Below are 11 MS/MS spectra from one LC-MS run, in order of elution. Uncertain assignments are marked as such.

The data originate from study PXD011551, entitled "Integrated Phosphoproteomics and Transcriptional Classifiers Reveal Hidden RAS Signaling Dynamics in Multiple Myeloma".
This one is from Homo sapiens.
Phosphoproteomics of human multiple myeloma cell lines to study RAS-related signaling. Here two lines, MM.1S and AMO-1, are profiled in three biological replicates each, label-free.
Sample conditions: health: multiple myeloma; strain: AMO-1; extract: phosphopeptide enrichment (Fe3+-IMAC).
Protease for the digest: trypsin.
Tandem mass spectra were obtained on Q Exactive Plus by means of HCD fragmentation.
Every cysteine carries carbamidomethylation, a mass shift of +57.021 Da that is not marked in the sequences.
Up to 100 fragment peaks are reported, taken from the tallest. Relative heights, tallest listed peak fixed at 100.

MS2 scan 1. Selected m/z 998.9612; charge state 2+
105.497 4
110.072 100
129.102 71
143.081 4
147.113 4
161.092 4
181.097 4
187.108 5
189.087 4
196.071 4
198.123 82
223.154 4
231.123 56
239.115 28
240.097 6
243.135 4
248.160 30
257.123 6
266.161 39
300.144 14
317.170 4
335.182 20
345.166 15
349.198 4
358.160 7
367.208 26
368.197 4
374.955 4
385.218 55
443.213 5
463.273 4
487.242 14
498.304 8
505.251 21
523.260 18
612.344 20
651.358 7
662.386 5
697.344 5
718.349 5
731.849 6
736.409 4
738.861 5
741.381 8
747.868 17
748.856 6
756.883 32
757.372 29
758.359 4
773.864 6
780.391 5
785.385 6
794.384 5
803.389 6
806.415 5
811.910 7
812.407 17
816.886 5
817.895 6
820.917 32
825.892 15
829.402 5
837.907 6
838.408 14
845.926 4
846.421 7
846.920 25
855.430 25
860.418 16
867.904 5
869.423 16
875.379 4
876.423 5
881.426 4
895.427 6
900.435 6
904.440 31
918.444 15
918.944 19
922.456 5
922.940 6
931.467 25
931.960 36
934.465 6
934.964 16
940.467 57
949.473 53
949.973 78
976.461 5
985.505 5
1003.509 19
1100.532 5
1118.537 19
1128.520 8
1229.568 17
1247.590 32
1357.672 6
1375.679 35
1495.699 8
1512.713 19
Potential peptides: {"TSS[+79.9663]KHKEDVYENLHTK as its M+1 isotope": "90%", "T[+79.9663]SSKHKEDVYENLHTK as its M+1 isotope": "10%"}
These differ only in where the modification sits.
Modified residues: phosphorylation on S3; Source protein: Tyrosine-protein phosphatase non-receptor type 6 (PTPN6, P29350); Position in protein: 555-570; Protein's organism: Homo sapiens; Order not shown by the fragments: T1-S2
Peak identities (top candidate):
mz,ion
110.072,imm. H
949.973,parent-H3PO4²⁺ iso1
129.102,y1-H2O
385.218,y3
949.473,parent-H3PO4²⁺
266.161,KH internal
1375.679,y11
820.917,y13²⁺
1247.590,y10
756.883,y12²⁺
904.440,y7
248.160,y2
757.372,b13-H3PO4²⁺
239.115,HT internal
367.208,y3-H2O
855.430,y14-H3PO4²⁺
612.344,y5
1118.537,y9
1003.509,y8
523.260,b5-H3PO4
747.868,y12-H2O²⁺
1229.568,y10-H2O
812.407,y13-NH3²⁺
825.892,b14-H3PO4²⁺
1495.699,y12-NH3
498.304,y4
741.381,y6
651.358,b6-H3PO4
811.910,y13-H2O²⁺
1357.672,y11-H2O
895.427,b8-H3PO4
876.423,b15-H3PO4²⁺
1100.532,y9-H2O
780.391,b7-H3PO4
985.505,y8-H2O
147.113,y1
368.197,y3-NH3
161.092,a2
189.087,b2

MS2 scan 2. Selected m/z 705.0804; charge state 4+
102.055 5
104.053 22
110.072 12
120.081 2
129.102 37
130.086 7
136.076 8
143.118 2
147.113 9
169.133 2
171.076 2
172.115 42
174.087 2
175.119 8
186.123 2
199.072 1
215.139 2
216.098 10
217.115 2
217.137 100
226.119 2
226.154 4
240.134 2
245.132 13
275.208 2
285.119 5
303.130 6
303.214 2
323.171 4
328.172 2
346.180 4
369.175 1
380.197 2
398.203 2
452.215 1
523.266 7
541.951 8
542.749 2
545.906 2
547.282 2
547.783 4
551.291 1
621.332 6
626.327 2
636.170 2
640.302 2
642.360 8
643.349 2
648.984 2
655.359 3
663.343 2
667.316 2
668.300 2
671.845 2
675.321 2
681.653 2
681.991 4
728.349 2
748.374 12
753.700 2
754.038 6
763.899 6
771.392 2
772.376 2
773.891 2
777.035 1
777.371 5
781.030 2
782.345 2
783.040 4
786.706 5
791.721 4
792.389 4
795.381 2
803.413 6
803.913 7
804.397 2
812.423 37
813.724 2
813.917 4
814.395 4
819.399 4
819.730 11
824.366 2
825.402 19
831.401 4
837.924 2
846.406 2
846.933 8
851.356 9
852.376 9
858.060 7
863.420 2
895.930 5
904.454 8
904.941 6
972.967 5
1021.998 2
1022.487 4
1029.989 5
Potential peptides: {"MITNSLNHDS[+79.9663]PPSTPPRRPDTSTSK as its M+1 isotope": "75%", "MITN[+0.9840]SLNHDS[+79.9663]PPSTPPRRPDTSTSK": "15%", "MITNSLN[+0.9840]HDS[+79.9663]PPSTPPRRPDTSTSK": "10%"}
The 1 Da shift has two readings: isotope or deamidation.
Source protein: Uncharacterized protein C19orf47 (C19orf47, Q8N9M1); Position in protein: 142-166; Protein's organism: Homo sapiens
Peak identities (top candidate):
mz,ion
217.137,a2
812.423,y15²⁺
129.102,y1-H2O
104.053,imm. M
245.132,b2
110.072,imm. H
216.098,TN internal
147.113,y1
904.454,y17-H3PO4²⁺
846.933,y16-H3PO4²⁺
541.951,y15³⁺
523.266,y5
803.913,y15-NH3²⁺
858.060,y23³⁺
130.086,y1-NH3
803.413,y15-H2O²⁺
621.332,y11²⁺
303.130,TNS internal
763.899,y14²⁺
285.119,TNS-H2O internal
972.967,y18-H3PO4²⁺
1029.989,y19-H3PO4²⁺
895.930,y16²⁺
681.991,y18³⁺ iso1
346.180,b3
217.115,y2-NH3
681.653,y18³⁺
663.343,y12-NH3²⁺
328.172,b3-H2O
215.139,IT internal
671.845,y12²⁺

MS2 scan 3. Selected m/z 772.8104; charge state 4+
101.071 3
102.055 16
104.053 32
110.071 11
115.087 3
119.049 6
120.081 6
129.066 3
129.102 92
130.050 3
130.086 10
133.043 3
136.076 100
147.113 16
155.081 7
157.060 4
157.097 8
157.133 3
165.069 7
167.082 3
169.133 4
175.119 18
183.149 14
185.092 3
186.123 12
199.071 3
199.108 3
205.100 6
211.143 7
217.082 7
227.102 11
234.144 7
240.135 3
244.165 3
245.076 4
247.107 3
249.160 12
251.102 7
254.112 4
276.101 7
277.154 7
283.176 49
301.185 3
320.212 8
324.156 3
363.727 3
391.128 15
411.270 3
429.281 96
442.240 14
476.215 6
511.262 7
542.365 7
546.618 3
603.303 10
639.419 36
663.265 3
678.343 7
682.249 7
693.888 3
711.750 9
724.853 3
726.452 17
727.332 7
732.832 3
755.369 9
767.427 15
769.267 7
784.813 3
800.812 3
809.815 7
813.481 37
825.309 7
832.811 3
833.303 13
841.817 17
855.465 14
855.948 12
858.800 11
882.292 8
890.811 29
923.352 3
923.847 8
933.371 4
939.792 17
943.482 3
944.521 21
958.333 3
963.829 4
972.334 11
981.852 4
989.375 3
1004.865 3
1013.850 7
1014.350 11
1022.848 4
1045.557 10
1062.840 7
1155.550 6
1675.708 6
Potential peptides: {"GRLDS[+79.9663]SEM[+15.9949]DHS[+79.9663]ENEDYTMSSPLPGKK as its M+2 isotope": "75%", "GRLDSS[+79.9663]EM[+15.9949]DHS[+79.9663]ENEDYTMSSPLPGKK as its M+2 isotope": "20%"}
These differ only in where the modification sits.
Source protein: Sister chromatid cohesion protein PDS5 homolog B (PDS5B, Q9NTI5); Position in protein: 1172-1197; Protein's organism: Homo sapiens
Peak identities (top candidate):
mz,ion
136.076,imm. Y
429.281,y4
129.102,y1-H2O
283.176,PGK internal
813.481,y8
639.419,y6
104.053,imm. M
890.811,b15-H3PO4²⁺
944.521,y9
726.452,y7
939.792,b15²⁺
102.055,imm. E
147.113,y1
442.240,b4
183.149,PL-CO internal
833.303,b14-H3PO4²⁺
186.123,GK internal
972.334,b8
110.071,imm. H
1045.557,y10
130.086,y1-NH3
711.750,b12-H3PO4²⁺
882.292,b14²⁺
320.212,y6²⁺
157.097,SP-CO internal
155.081,PG internal
217.082,SE internal
211.143,PL internal
511.262,b5-H3PO4
542.365,y5
1062.840,b17-H2O²⁺
727.332,b7-H3PO4
825.309,b7
1022.848,b17-H3PO4²⁺
245.076,ED internal
199.071,SE-H2O internal
167.082,SP-H2O internal
185.092,SP internal
411.270,y4-H2O
363.727,y7²⁺

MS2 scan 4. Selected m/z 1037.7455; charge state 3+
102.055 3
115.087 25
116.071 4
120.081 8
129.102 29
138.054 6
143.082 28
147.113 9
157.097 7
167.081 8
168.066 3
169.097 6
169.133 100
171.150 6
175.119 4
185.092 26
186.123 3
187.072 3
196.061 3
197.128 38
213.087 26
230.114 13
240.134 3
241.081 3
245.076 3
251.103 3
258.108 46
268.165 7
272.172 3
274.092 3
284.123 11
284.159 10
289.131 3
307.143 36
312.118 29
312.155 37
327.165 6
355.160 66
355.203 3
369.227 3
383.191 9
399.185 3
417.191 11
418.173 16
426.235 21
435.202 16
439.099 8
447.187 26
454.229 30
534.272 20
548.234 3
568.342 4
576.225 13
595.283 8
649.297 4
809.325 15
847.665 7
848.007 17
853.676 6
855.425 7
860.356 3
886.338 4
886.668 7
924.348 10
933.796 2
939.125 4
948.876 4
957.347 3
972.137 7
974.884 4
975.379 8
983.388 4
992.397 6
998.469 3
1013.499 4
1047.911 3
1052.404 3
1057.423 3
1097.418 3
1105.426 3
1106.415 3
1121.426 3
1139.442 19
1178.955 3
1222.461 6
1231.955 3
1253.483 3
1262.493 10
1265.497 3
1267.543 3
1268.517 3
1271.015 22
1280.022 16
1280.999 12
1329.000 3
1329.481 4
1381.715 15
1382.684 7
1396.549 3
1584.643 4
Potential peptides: {"AADPVPSFDESS[+79.9663]QDTSEKSQDCDVQCK as its M+1 isotope": "45%", "AADPVPSFDESSQDTS[+79.9663]EKSQDCDVQCK as its M+1 isotope": "20%", "AADPVPSFDES[+79.9663]SQDTSEKSQDCDVQCK as its M+1 isotope": "15%", "AADPVPSFDESSQDT[+79.9663]SEKSQDCDVQCK as its M+1 isotope": "15%"}
These differ only in where the modification sits.
Source protein: ATPase family AAA domain-containing protein 5 (ATAD5, Q96QE3); Position in protein: 806-832; Protein's organism: Homo sapiens
Peak identities (top candidate):
mz,ion
355.160,b4
258.108,b3
312.155,DPV internal
307.143,y2
454.229,b5
129.102,y1-H2O
143.082,b2
447.187,PSFD internal
115.087,a2
426.235,a5
534.272,y4
1139.442,y9
1280.022,y22-H3PO4²⁺
435.202,y3
418.173,y3-NH3
809.325,y6
576.225,PSFDE internal
230.114,a3
284.123,ADP internal
417.191,y3-H2O
924.348,y7
284.159,VPS internal
383.191,ADPV internal
147.113,y1
120.081,imm. F
1222.461,b22-H2O²⁺
327.165,a4
992.397,y17-H3PO4²⁺
649.297,y5
1584.643,y13
948.876,y16-H3PO4²⁺
1329.000,y22²⁺
102.055,imm. E
1267.543,y10
1121.426,y9-H2O
289.131,y2-H2O
1052.404,y8

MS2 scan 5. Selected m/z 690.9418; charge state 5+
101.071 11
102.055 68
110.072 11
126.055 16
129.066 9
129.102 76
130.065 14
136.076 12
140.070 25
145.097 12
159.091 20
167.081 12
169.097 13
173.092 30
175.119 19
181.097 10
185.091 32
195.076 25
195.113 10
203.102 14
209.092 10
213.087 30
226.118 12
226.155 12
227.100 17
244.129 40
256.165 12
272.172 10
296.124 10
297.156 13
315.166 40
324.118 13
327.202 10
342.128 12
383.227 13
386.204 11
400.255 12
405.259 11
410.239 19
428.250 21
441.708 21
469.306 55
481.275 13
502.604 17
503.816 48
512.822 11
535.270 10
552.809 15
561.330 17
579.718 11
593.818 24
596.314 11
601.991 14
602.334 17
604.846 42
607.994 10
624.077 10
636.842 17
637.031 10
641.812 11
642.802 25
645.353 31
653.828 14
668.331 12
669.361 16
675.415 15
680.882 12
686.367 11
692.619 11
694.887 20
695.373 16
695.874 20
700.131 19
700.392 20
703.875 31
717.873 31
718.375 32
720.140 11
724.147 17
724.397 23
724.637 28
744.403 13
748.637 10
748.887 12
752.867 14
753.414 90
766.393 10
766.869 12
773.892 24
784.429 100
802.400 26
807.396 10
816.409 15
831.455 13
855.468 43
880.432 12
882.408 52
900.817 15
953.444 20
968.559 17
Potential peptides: none found

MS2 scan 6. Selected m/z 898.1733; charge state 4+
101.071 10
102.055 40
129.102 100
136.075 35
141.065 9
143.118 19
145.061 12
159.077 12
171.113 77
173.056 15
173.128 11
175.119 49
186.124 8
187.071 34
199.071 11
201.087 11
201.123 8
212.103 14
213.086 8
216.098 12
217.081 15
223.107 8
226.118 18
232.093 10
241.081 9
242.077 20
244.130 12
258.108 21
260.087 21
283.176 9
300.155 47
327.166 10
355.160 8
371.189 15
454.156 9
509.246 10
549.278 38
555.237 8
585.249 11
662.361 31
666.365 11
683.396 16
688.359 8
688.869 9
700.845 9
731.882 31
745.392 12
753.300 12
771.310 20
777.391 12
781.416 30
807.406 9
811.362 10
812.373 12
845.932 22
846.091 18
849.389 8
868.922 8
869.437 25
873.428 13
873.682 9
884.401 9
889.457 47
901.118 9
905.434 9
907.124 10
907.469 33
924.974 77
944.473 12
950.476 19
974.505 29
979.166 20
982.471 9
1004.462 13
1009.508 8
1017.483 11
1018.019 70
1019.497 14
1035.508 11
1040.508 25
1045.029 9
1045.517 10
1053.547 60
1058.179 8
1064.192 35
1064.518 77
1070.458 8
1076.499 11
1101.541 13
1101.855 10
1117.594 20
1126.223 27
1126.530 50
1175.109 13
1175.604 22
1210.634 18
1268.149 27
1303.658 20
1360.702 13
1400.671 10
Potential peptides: {"LGEASDS[+79.9663]ELADADKASVASEVSTTSSTSKPPTGRR as its M+2 isotope": "65%", "LGEAS[+79.9663]DSELADADKASVASEVSTTSSTSKPPTGRR as its M+2 isotope": "35%"}
These differ only in where the modification sits.
Source protein: Centrosomal protein of 170 kDa (CEP170, Q5SW79); Position in protein: 1108-1142; Protein's organism: Homo sapiens
Peak identities (top candidate):
mz,ion
171.113,b2
924.974,y18²⁺
1018.019,y20²⁺
1053.547,y21²⁺
175.119,y1
300.155,b3
889.457,y17²⁺
102.055,imm. E
187.071,GE internal
731.882,y14²⁺
781.416,y15²⁺
974.505,y19²⁺
1268.149,y25²⁺
869.437,y26³⁺
845.932,y16²⁺
1175.604,y23²⁺ iso1
258.108,GEA internal
1303.658,y26²⁺
1117.594,y22²⁺
771.310,b8-H3PO4
143.118,a2
1210.634,y24²⁺
683.396,y6
217.081,SE internal
371.189,b4
1175.109,y23²⁺
159.077,AS internal
745.392,y22³⁺
244.130,DK internal
199.071,SE-H2O internal
201.087,EA internal
666.365,y6-NH3
907.124,y27³⁺
141.065,AS-H2O internal
884.401,b9-H3PO4
1045.029,y21-NH3²⁺
807.406,y24³⁺
555.237,b6-H2O
1070.458,b11-H3PO4
1009.508,y20-NH3²⁺
688.359,y13²⁺

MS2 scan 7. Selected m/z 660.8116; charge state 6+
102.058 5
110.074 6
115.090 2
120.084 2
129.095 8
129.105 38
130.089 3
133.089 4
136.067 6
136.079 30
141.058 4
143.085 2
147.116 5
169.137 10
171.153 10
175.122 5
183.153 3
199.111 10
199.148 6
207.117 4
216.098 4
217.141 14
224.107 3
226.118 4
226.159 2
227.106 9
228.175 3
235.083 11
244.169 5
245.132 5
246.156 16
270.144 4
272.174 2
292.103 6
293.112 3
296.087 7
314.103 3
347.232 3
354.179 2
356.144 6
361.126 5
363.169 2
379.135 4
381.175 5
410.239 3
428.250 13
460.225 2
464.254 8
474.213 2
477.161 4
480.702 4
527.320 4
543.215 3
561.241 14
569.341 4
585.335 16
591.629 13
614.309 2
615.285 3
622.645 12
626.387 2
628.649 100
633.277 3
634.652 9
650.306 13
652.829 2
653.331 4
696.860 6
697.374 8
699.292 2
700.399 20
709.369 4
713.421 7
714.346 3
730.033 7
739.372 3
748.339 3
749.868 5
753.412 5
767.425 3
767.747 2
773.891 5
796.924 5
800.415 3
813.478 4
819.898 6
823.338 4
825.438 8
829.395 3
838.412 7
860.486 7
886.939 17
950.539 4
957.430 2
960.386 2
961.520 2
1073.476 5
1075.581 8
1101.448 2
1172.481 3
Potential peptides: {"VVKPESNDKETEAAY[+79.9663]ESDIPEELCGHHLPQQSLK as its M+2 isotope": "45%", "VVKPESNDKETEAAYES[+79.9663]DIPEELCGHHLPQQSLK as its M+2 isotope": "40%"}
These differ only in where the modification sits.
Source protein: DIS3-like exonuclease 2 (DIS3L2, Q8IYB7); Position in protein: 123-156; Protein's organism: Homo sapiens
Peak identities (top candidate):
mz,ion
700.399,y6
886.939,y15²⁺
585.335,y5-H2O
591.629,y15³⁺
838.412,y14²⁺
773.891,y13²⁺
749.868,b14²⁺
813.478,y7
709.369,y12²⁺
653.331,y11²⁺ iso1
950.539,y8
714.346,b13²⁺
829.395,y14-H2O²⁺
347.232,y3
652.829,y11²⁺
614.309,b11²⁺

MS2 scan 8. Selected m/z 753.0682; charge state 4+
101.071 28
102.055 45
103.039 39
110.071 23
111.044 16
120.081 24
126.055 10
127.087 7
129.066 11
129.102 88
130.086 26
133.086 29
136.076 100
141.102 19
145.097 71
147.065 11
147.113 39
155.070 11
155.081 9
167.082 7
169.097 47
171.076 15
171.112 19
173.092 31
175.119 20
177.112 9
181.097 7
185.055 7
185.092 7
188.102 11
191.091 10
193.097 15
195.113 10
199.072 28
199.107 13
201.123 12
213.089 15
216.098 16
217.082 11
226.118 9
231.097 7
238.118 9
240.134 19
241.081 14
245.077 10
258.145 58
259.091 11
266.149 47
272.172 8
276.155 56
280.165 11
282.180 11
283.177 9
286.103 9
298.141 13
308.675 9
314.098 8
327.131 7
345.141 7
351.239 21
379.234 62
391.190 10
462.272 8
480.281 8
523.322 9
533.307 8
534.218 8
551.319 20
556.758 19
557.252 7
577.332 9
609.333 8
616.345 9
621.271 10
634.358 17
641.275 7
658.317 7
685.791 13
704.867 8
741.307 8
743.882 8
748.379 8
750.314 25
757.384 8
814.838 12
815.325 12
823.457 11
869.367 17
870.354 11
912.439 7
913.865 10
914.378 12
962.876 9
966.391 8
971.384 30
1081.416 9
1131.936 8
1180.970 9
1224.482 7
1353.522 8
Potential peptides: {"TAPPALPTGYDS[+79.9663]EEEEESRPMSYDEK as its M+1 isotope": "95%"}
Modified residues: phosphorylation on S12; Source protein: Bromodomain-containing protein 2 (BRD2, P25440); Position in protein: 622-647; Protein's organism: Homo sapiens; Order not shown by the fragments: T1-A2, P3-L6, P7-D11, S12-E13, S18-R19, P20-M21, S22-Y23
Peak identities:
mz,ion
136.076,imm. Y
129.102,y1-H2O
145.097,a2
379.234,PPAL internal
258.145,y2-H2O
276.155,y2
266.149,APP internal
102.055,imm. E
147.113,y1
173.092,b2
971.384,y16-H3PO4²⁺
130.086,y1-NH3
750.314,y12²⁺
551.319,b6
556.758,y9²⁺
869.367,y7
685.791,y11²⁺
814.838,y13²⁺
282.180,PAL internal
870.354,y14-H2O²⁺
621.271,y10²⁺
391.190,y3
913.865,y15-H3PO4²⁺
1081.416,y18-H3PO4²⁺
155.081,b2-H2O
577.332,PPALPT internal
962.876,y15²⁺
523.322,a6
533.307,b6-H2O
534.218,PTGYD internal
741.307,y12-H2O²⁺
1131.936,y19-H3PO4²⁺
480.281,PALPT internal
641.275,y5

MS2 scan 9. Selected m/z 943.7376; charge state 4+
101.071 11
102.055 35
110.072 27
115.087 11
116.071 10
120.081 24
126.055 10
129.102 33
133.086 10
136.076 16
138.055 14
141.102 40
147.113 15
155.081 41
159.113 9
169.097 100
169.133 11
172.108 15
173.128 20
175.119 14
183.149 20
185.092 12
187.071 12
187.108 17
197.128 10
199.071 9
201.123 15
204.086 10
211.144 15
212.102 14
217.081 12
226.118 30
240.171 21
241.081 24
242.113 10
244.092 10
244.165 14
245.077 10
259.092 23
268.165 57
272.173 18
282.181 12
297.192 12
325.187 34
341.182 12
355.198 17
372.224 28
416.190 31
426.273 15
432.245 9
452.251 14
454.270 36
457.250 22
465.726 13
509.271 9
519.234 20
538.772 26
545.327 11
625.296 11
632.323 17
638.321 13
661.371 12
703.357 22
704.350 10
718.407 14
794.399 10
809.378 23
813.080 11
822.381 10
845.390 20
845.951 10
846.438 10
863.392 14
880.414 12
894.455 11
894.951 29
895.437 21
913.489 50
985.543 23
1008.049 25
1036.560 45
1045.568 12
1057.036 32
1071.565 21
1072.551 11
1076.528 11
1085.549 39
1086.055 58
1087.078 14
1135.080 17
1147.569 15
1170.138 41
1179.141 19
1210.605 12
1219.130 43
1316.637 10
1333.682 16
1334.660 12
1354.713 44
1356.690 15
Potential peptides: {"VSPGLPSPNLENGAPAVGPVQPRT[+79.9663]PSVSAPLALSCPR as its M+2 isotope": "65%", "VSPGLPSPNLEN[+0.9840]GAPAVGPVQPRT[+79.9663]PSVSAPLALSCPR as its M+1 isotope": "20%"}
The 1 Da shift has two readings: isotope or deamidation.
Source protein: LIM domain-containing protein 1 (LIMD1, Q9UGP4); Position in protein: 271-307; Protein's organism: Homo sapiens
Peak identities (top candidate):
mz,ion
169.097,b2-H2O
1086.055,y20²⁺ iso1
268.165,PGL internal
913.489,y8
1036.560,y20-H3PO4²⁺
1354.713,y13
1219.130,y23²⁺
1170.138,y23-H3PO4²⁺
1085.549,y20²⁺
454.270,b5
102.055,imm. E
325.187,PNL internal
1057.036,y19²⁺
226.118,GAP internal
894.951,y16²⁺
1008.049,y19-H3PO4²⁺
703.357,y6
457.250,y8²⁺
1071.565,y10
519.234,y4
272.173,y2
355.198,SPGL internal
187.108,b2
632.323,y5
1135.080,y21²⁺
1333.682,b14
426.273,a5
452.251,PGLPS internal
175.119,y1
341.182,b4
1210.605,y23-NH3²⁺
282.181,APL internal
101.071,imm. Q
625.296,PNLENG internal
1076.528,y20-H2O²⁺
813.080,y23³⁺
845.951,y16-H3PO4²⁺
1316.637,b14-NH3
242.113,SPG internal
509.271,PSPNL internal
159.113,a2

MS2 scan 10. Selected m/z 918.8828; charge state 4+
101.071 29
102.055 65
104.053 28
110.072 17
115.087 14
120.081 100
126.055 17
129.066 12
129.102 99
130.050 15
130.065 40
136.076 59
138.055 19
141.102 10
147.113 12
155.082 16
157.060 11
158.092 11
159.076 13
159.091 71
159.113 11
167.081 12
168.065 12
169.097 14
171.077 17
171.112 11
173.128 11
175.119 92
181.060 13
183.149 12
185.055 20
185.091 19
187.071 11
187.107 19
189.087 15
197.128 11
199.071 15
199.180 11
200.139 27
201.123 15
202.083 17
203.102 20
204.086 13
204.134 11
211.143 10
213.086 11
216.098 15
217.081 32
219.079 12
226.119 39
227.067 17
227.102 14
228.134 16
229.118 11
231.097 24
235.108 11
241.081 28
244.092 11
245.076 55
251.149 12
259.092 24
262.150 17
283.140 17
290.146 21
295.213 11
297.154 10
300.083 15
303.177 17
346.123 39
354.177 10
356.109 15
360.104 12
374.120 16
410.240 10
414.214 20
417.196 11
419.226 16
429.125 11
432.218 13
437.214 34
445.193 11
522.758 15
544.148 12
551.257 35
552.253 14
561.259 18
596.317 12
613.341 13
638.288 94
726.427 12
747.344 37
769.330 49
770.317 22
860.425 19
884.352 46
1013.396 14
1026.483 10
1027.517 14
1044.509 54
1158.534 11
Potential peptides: {"AKLNWLS[+79.9663]VDFNNWKDWEDDSDEDMSNFDR as its M+1 isotope": "75%", "AKLNWLS[+79.9663]VDFN[+0.9840]NWKDWEDDSDEDMSNFDR": "5%", "AKLNWLS[+79.9663]VDFNN[+0.9840]WKDWEDDSDEDMSNFDR": "5%"}
The 1 Da shift has two readings: isotope or deamidation.
Source protein: Prostaglandin E synthase 3 (PTGES3, Q15185); Position in protein: 94-122; Protein's organism: Homo sapiens
Peak identities (top candidate):
mz,ion
120.081,imm. F
638.288,y5
175.119,y1
159.091,imm. W
102.055,imm. E
769.330,y6
884.352,y7
551.257,y4
437.214,y3
104.053,imm. M
200.139,b2
290.146,y2
414.214,LNW internal
1013.396,y8
613.341,b5
360.104,EDD internal
726.427,b6
596.317,b5-NH3
158.092,y1-NH3
295.213,b3-H2O
410.240,b4-NH3

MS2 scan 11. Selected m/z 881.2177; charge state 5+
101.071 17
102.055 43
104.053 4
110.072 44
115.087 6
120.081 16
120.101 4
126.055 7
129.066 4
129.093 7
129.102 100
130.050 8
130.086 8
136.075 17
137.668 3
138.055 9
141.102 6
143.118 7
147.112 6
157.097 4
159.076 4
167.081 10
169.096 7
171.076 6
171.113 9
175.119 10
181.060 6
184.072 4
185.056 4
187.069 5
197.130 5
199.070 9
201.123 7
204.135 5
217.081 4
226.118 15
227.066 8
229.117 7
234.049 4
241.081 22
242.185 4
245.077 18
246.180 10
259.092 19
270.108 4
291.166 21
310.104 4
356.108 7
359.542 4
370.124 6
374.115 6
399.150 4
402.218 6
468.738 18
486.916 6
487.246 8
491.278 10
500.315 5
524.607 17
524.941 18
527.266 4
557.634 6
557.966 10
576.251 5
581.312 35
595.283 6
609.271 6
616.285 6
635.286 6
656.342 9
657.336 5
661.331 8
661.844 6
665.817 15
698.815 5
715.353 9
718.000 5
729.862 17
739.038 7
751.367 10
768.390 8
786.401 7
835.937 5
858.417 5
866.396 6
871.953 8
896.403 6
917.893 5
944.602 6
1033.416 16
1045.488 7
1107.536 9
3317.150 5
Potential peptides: {"LKCGSGPVHISGQHLVAVEEDAES[+79.9663]EDEEEEDVKLLSISGK as its M+2 isotope": "85%"}
Modified residues: phosphorylation on S24; Source protein: Nucleophosmin (NPM1, P06748); Position in protein: 102-141; Protein's organism: Homo sapiens; Order not shown by the fragments: L1-K2, G4-H9, I10-Q13, V18-E19, E20-D21, A22-D31, V32-L35, S36-I37
Peak identities:
mz,ion
129.102,y1-H2O
110.072,imm. H
102.055,imm. E
581.312,b17³⁺
291.166,y3
524.941,b15³⁺ iso1
468.738,b9²⁺
729.862,b14²⁺
101.071,imm. Q
524.607,b15³⁺
557.966,b16³⁺ iso1
491.278,y5
1107.536,b21²⁺
487.246,b14³⁺ iso1
661.331,b13²⁺
130.086,y1-NH3
786.401,b15²⁺
356.108,EED-H2O internal
402.218,b3
486.916,b14³⁺
147.112,y1
374.115,EED internal
557.634,b16³⁺
944.602,y9
204.135,y2
835.937,b16²⁺
657.336,b19³⁺
242.185,b2